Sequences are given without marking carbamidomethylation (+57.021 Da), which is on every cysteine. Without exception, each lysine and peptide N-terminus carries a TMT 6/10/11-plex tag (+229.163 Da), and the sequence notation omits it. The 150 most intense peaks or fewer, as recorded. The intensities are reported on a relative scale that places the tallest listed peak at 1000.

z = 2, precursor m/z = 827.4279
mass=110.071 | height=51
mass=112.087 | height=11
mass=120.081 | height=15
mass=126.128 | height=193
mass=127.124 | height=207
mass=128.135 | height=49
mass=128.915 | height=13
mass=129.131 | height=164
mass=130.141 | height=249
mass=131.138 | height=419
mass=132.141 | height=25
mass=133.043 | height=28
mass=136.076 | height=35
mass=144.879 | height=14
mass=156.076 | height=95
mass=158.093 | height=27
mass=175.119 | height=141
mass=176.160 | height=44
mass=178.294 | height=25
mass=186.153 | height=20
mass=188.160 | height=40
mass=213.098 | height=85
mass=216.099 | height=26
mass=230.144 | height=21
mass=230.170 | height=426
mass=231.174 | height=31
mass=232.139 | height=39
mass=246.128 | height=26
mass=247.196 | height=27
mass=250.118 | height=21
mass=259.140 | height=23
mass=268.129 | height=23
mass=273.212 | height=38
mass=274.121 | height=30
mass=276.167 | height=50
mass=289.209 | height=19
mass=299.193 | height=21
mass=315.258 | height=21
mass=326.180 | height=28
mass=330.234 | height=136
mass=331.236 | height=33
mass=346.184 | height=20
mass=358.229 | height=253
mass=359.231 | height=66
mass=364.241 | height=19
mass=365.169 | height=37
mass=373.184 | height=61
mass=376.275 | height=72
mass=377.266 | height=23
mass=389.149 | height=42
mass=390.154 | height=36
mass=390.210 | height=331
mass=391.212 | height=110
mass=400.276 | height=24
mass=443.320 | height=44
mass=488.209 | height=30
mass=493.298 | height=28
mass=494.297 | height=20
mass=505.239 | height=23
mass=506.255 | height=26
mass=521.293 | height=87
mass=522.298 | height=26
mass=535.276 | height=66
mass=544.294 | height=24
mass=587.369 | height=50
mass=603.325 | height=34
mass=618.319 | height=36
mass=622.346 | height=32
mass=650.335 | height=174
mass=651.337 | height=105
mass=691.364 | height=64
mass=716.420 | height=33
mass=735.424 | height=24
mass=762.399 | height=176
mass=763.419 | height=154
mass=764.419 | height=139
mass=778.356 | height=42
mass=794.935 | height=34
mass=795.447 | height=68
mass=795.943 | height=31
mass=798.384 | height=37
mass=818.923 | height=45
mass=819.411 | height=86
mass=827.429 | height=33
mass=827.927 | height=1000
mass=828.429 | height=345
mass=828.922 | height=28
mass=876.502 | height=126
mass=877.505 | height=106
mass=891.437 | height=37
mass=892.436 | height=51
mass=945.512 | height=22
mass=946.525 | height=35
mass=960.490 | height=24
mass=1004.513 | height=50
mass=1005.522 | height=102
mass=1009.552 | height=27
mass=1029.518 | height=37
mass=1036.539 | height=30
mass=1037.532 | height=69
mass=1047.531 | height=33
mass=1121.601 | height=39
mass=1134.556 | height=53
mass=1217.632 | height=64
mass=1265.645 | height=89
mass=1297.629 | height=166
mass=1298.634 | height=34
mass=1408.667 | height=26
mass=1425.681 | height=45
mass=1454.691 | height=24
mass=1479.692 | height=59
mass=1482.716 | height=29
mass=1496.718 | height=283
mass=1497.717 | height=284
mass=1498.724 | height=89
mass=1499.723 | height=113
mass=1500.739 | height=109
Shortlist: {"QYELLCLDNTR": 0.99}
Chemical formula: C68[13C]4H117N18[15N]O23S
Mass error: +1.1 ppm
Intensity explained: 47%
Precursor neutral mass: 1652.841 Da
Stretches of unproven order: none
What each peak is:
230.170	intact tag
131.138	reporter ion
390.210	y3
358.229	b1
130.141	reporter ion
127.124	reporter ion
126.128	reporter ion
650.335	b3
129.131	reporter ion
763.419	b4
175.119	y1
764.419	b4 M+1
330.234	a1
876.502	b5
391.212	y3 M+1
877.505	b5 M+1
651.337	b3 M+1
521.293	b2
359.231	b1 M+1
373.184	y3-NH3
276.167	y2
1004.513	y8
128.135	reporter ion
818.923	parent-NH3^2
778.356	y6
389.149	internal CLD
891.437	y7
618.319	y5
136.076	Y immonium
827.429	parent^2
331.236	a1 M+1
622.346	a3
231.174	intact tag M+1
1036.539	b6
488.209	y4-NH3
493.298	a2
133.043	C(cam) immonium
158.093	y1-NH3
522.298	b2 M+1
132.141	reporter ion M+1
735.424	a4
505.239	y4
259.140	y2-NH3
112.087	R-NH3 immonium

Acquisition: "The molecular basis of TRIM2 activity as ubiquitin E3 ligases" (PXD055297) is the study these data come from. The study covers Homo sapiens and Mus musculus. Sample conditions: method: TMT isobaric labelling, high pH reversed-phase fractionation, nanoLC-MS/MS DDA; fraction: fraction 10. Protein digestion was performed with trypsin. Fragmented by HCD.